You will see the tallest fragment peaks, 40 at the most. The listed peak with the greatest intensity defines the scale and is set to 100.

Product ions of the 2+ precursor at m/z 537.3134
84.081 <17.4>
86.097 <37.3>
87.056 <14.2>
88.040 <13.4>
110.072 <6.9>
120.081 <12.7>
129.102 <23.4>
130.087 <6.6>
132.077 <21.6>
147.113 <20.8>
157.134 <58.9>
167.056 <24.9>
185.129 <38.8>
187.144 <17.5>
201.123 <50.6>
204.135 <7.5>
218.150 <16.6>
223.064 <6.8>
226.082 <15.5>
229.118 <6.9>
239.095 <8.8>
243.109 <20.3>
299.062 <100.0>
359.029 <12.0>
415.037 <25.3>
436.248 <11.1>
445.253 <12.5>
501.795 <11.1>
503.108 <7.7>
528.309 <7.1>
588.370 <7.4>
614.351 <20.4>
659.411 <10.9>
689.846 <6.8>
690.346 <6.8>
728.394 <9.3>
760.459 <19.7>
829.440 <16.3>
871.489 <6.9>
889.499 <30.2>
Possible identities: {"ALETALKEAK": 0.99}
Monoisotopic mass: 1072.6128 Da | Mass error: -0.5 ppm | Share of listed intensity explained: 50% | Protein's organism: Drosophila melanogaster | Observed mass: 1072.612 Da | Stretches of unproven order: L6-E8
Assigned peaks: y1 at 147.11, y2 at 218.15, y5 at 588.37, y6 at 659.41, y7 at 760.46, y8 at 889.50, y8++ at 445.25, y9++ at 501.80, b2 at 185.13, y1-H2O at 129.10, y1-NH3 at 130.09, y2-NH3 at 201.12, y8-H2O at 871.49, y8-H2O++ at 436.25, a2 at 157.13, prec-H2O++ at 528.31, imm. K-NH3 at 84.08, imm. L/I at 86.10

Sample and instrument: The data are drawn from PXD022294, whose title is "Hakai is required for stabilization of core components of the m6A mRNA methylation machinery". Biological source: Drosophila melanogaster. Recorded for this sample: strain: S2R+; material: cells; genotype: control knockdown (lacZ dsRNA). The protease here was trypsin. Fragmentation was carried out by HCD, with Q Exactive Plus as the instrument.